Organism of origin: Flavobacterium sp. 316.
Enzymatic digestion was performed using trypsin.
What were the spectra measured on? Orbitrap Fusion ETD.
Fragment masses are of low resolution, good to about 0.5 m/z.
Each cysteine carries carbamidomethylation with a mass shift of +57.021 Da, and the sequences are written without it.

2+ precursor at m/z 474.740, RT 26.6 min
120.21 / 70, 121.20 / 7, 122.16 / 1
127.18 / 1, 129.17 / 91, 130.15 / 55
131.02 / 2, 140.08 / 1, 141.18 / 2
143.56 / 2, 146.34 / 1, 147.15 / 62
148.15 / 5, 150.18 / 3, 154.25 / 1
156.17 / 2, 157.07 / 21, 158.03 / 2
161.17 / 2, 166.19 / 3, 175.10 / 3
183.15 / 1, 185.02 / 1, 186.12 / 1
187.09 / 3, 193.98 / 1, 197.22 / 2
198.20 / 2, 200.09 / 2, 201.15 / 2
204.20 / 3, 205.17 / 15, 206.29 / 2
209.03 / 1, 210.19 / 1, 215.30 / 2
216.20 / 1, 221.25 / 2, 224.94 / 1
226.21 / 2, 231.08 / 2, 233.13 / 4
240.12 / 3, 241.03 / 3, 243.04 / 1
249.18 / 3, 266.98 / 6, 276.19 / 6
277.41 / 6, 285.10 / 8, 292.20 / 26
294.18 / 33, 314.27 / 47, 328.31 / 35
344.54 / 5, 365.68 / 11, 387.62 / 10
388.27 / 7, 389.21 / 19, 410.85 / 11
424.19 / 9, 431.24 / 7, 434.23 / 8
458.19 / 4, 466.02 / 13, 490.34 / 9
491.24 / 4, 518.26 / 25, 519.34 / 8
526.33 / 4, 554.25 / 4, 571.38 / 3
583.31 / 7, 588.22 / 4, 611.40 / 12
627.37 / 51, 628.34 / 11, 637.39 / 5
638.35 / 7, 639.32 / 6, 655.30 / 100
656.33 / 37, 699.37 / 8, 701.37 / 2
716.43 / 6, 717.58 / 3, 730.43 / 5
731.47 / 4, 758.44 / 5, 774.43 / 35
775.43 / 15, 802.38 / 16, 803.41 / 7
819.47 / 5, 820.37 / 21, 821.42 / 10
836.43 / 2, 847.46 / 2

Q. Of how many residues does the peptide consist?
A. Residue count: 7.

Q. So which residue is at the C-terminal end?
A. Lysine (K)

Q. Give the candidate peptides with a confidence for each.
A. TMREHFK, probability 0.99

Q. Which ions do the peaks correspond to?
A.
- b5, 655.30
- y1-H2O, 129.17
- imm. F, 120.21
- y1, 147.15
- b5 13C, 656.33
- b5^2, 328.31
- y2, 294.18
- b4, 518.26
- b3, 389.21
- b6, 802.38
- a2, 205.17
- p-H2O^2, 466.02
- y6^2, 424.19
- y5-NH3, 699.37
- b4 13C, 519.34
- y3, 431.24
- b5-NH3, 638.35
- b6 13C, 803.41
- y5, 716.43
- y2-H2O, 276.19
- b5-H2O, 637.39
- b2, 233.13
- y5 13C, 717.58
- y6, 847.46

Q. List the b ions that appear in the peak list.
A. b2, b3, b4, b5 and b6.

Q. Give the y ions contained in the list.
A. y1, y2, y3, y5 and y6.